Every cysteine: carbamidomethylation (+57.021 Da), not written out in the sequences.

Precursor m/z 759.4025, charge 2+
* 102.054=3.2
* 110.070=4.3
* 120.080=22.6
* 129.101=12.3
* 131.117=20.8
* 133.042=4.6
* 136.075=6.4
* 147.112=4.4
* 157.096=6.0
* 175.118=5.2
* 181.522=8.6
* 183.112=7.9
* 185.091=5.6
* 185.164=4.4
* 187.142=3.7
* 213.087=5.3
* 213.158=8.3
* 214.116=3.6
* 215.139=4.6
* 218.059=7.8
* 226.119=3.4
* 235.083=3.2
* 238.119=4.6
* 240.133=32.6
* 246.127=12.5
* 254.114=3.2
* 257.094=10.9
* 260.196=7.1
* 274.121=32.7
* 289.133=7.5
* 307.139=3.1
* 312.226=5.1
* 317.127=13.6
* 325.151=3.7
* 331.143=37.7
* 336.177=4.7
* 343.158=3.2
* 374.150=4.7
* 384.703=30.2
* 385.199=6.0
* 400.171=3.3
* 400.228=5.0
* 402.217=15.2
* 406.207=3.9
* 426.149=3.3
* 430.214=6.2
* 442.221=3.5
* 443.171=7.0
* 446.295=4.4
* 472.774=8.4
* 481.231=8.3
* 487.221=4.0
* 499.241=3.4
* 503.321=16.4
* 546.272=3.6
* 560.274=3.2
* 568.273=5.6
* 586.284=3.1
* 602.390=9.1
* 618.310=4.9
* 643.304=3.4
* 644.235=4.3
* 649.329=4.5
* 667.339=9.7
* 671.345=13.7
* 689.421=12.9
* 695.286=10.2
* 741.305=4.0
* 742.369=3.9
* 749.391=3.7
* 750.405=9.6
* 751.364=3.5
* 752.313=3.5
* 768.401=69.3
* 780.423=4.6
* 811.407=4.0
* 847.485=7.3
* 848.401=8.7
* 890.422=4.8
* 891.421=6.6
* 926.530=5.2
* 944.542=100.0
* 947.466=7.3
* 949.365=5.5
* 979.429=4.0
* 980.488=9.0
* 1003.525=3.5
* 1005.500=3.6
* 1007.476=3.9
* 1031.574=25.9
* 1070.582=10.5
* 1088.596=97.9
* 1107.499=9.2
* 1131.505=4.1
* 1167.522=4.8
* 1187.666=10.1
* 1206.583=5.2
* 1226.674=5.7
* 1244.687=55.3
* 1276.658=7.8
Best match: LCGVGSPSASVGSVLK, 99%
Elemental formula: C64H112N18O22S | Theoretical neutral mass: 1516.7919 Da | Protein's organism: Toxoplasma gondii | Measured neutral mass: 1516.790 Da
Matched peaks: 944.542 [y10]; 1088.596 [y12]; 1244.687 [y14]; 331.143 [b3]; 274.121 [b2]; 1031.574 [y11]; 503.321 [y5]; 402.217 [a4]; 317.127 [internal CGV]; 689.421 [y7]; 246.127 [a2]; 129.101 [y1-H2O]; 1070.582 [y12-H2O]; 1187.666 [y13]; 750.405 [precursor-H2O++]; 602.390 [y6]; 472.774 [y10++]; 213.158 [internal VL]; 218.059 [internal CG]; 847.485 [y9]; 260.196 [y2]; 430.214 [b4]; 157.096 [internal GV]; 1226.674 [y14-H2O]; 185.091 [internal SP]; 926.530 [y10-H2O]; 374.150 [internal CGVG]; 133.042 [imm C(cam)]; 185.164 [internal VL-CO]; 446.295 [y4]; 147.112 [y1]

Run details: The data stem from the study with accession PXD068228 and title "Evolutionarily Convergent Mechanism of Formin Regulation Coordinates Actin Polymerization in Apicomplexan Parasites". Organism: Toxoplasma gondii ME49. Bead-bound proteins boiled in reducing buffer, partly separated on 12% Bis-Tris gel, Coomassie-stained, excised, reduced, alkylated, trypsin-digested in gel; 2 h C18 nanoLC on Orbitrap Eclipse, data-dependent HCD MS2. Digestion protease: trypsin. Spectra were acquired on Orbitrap Eclipse.